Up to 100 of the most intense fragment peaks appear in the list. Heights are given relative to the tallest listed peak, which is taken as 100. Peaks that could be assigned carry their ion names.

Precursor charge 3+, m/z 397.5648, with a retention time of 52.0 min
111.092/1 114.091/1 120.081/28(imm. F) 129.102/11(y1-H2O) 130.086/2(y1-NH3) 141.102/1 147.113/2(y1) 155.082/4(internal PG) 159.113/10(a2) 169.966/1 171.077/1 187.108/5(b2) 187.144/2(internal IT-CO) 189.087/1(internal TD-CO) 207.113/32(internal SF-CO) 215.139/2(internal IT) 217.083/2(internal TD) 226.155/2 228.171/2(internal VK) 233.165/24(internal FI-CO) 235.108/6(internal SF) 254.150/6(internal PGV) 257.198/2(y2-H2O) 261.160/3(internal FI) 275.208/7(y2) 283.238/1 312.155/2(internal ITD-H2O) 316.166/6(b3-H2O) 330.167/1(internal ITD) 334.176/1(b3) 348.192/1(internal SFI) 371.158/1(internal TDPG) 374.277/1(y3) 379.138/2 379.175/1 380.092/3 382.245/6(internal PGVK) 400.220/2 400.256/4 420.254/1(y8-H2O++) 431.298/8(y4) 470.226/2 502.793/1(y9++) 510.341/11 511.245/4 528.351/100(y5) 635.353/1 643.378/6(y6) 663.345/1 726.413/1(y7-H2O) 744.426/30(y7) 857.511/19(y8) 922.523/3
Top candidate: VSFITDPGVKK (confidence 0.99)
Monoisotopic mass: 1189.6707 Da; Mass error: +1.6 ppm; From protein: Heat shock 70 kDa protein 12A (HSPA12A, O43301); Residues: 610-620; Order taken from the database: V1-S2

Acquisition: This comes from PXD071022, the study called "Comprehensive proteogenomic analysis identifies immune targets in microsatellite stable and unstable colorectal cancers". Biological source: Homo sapiens. Digestion: none; peptides measured without protease treatment. Instrument: Orbitrap Ascend.